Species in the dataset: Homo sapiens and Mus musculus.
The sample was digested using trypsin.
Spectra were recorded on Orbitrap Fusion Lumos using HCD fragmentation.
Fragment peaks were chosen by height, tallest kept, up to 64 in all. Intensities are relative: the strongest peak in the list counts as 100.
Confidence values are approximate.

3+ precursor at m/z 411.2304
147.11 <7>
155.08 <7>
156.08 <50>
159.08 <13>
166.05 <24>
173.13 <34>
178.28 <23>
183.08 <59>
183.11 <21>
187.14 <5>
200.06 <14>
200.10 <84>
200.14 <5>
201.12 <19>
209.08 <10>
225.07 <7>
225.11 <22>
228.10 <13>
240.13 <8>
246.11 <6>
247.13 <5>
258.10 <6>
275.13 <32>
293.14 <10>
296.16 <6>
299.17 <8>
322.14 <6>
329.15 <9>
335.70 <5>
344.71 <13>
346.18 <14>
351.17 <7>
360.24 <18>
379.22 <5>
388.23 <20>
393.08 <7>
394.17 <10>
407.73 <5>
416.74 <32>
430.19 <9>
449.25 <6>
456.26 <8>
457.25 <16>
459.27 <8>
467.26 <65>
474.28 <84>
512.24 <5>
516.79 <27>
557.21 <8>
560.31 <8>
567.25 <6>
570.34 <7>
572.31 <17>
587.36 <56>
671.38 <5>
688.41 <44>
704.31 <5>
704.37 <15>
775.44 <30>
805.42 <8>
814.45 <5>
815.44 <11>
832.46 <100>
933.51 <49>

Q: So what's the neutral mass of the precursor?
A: It comes to 1230.669 Da, via (m/z − 1.00728) × 3.

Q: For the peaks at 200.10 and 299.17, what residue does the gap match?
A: The gap comes to 99.07. The residue that fits is valine (V), residue mass 99.07.

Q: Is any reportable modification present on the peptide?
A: No, nothing to report.

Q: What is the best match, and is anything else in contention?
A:
- AQVTGSTLNGRK | 0.99

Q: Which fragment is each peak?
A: y_1 (147.11) | int TG (159.08) | int VT-CO (173.13) | b_2-NH3 (183.08) | int VT-H2O (183.11) | b_2 (200.10) | int VT (201.12) | int TGS-H2O (228.10) | int TGS (246.11) | b_3 (299.17) | y_6-H2O^2 (335.70) | y_6^2 (344.71) | y_3 (360.24) | y_7-H2O^2 (379.22) | y_7^2 (388.23) | y_8-H2O^2 (407.73) | y_8^2 (416.74) | y_4-NH3 (457.25) | y_9^2 (467.26) | y_4 (474.28) | y_10^2 (516.79) | y_5-NH3 (570.34) | y_11-NH3^2 (572.31) | y_5 (587.36) | y_6-NH3 (671.38) | y_6 (688.41) | y_7 (775.44) | y_8-H2O (814.45) | y_8-NH3 (815.44) | y_8 (832.46) | y_9 (933.51)

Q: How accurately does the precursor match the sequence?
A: The error is +1.1 ppm, given a calculated m/z of 411.2300.